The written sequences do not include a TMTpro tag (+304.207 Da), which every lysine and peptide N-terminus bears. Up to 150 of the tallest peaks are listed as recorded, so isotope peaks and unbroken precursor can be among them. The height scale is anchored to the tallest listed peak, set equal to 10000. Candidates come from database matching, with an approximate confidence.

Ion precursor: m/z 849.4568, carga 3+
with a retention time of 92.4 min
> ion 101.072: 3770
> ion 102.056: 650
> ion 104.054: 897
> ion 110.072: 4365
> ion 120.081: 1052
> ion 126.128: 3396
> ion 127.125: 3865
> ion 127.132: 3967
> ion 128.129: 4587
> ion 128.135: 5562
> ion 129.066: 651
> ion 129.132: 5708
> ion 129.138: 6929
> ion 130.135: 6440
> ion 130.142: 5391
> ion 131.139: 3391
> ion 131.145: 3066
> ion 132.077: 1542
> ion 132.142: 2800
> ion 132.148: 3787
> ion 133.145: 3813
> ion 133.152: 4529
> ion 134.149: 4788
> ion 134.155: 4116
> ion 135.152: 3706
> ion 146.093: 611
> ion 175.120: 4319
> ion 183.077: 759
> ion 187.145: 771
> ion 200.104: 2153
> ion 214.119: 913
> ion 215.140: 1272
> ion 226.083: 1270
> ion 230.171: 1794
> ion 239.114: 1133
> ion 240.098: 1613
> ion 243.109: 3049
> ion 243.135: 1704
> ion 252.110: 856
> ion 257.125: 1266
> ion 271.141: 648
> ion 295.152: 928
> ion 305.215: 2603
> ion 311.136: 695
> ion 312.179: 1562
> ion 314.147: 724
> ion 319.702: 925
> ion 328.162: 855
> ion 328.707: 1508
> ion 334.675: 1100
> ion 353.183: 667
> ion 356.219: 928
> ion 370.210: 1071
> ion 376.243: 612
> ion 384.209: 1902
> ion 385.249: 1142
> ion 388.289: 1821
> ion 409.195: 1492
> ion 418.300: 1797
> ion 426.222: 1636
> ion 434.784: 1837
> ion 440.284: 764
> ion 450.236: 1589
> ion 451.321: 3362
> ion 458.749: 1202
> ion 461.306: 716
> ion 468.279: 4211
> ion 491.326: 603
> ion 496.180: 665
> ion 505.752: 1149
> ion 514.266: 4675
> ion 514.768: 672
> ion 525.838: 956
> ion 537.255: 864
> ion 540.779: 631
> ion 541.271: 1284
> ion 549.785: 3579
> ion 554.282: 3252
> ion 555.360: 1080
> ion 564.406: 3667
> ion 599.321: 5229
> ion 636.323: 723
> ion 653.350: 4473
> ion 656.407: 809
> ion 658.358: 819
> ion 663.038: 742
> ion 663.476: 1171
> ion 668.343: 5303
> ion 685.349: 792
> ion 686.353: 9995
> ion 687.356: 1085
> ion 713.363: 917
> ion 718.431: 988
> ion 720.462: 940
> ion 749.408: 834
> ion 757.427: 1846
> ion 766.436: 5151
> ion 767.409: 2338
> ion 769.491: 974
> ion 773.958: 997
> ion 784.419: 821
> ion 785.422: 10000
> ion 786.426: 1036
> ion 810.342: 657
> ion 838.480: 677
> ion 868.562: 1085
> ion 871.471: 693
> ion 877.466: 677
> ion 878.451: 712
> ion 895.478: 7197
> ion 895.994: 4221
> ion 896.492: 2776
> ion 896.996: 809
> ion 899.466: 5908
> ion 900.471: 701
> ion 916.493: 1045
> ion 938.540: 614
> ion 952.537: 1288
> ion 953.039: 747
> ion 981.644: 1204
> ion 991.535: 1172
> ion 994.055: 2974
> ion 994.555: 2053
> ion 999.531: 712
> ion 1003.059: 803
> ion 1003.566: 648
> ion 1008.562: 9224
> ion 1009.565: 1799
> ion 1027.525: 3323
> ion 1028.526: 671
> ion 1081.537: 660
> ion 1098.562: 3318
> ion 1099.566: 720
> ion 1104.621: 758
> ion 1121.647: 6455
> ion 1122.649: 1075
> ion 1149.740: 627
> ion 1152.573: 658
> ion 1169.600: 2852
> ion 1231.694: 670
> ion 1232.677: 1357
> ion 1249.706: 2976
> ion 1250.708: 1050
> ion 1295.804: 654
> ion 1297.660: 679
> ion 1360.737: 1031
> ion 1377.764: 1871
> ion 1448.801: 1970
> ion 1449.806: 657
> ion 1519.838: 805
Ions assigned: 175.120 is y1 +R, 312.179 is y2 +H, 426.222 is y3 +N, 554.282 is y4 +Q, 653.350 is y5 +V, 766.436 is y6 +I, 895.478 is y7 +E, 1008.562 is y8 +L, 1121.647 is y9 +L, 1249.706 is y10 +Q, 1377.764 is y11 +Q, 1448.801 is y12 +A, 1519.838 is y13 +A, 468.279 is b1 +Y, 599.321 is b2 +M, 686.353 is b3 +S, 785.422 is b4 +V, 899.466 is b5 +N, 1027.525 is b6 +Q, 1098.562 is b7 +A, 1169.600 is b8 +A, 1297.660 is b9 +Q, 295.152 is y2-NH3, 409.195 is y3-NH3, 537.255 is y4-NH3, 636.323 is y5-NH3, 749.408 is y6-NH3, 877.466 is y7-H2O, 878.451 is y7-NH3, 991.535 is y8-NH3, 1104.621 is y9-NH3, 1231.694 is y10-H2O, 1232.677 is y10-NH3, 1360.737 is y11-NH3, 668.343 is b3-H2O, 767.409 is b4-H2O, 1081.537 is b7-NH3, 1152.573 is b8-NH3, 440.284 is a1, 658.358 is a3, 757.427 is a4, 871.471 is a5, 999.531 is a6, 200.104 is internal-QA, 214.119 is internal-VN, 215.140 is internal-LE-CO, 243.109 is internal-NQ, 243.135 is internal-LE, 252.110 is internal-NH, 257.125 is internal-QQ, 271.141 is internal-QAA, 314.147 is internal-NQA, 328.162 is internal-AQQ, 356.219 is internal-LLE, 370.210 is internal-QQL, 101.072 is Q immonium, 102.056 is E immonium, 104.054 is M immonium, 110.072 is H immonium, 305.215 is cleaved tag, 126.128 is reporter ion, 127.125 is reporter ion, 127.132 is reporter ion, 128.129 is reporter ion, 128.135 is reporter ion, 129.132 is reporter ion, 129.138 is reporter ion, 130.135 is reporter ion, 130.142 is reporter ion, 131.139 is reporter ion, 131.145 is reporter ion, 132.142 is reporter ion, 132.148 is reporter ion, 133.145 is reporter ion, 133.152 is reporter ion, 134.149 is reporter ion, 134.155 is reporter ion, 135.152 is reporter ion, 687.356 is b3 13C, 786.426 is b4 13C, 900.471 is b5 13C, 1009.565 is y8 13C, 1028.526 is b6 13C, 1099.566 is b7 13C, 1122.649 is y9 13C, 1250.708 is y10 13C, 1449.806 is y12 13C
Leading candidate: YMSVNQAAQQLLEIVQNHR
Confidence: 99%
Modifications: only the fixed ones
Formula: C104[13C]7H181N31[15N]2O33S
Calculated monoisotopic mass: 2545.3396 Da
Share of listed intensity explained: 74%
Cleavages seen: 18 of 18
Protein's organism: Mus musculus
Neutral mass: 2545.349 Da
Residues the ladder does not order: none

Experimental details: The sample under study is from Mus musculus. Liver fractions run on short gels, in-gel trypsin digestion, TMT 18-plex labelling, pooled, basic pH reverse-phase offline fractionation, nano C18 acidic LC-MS/MS (90 min) in data-dependent HCD mode. Experimental condition: run type: fraction series; material: liver; fraction: 22. The proteins underwent trypsin digestion. Measured on Orbitrap Exploris 480 (HCD).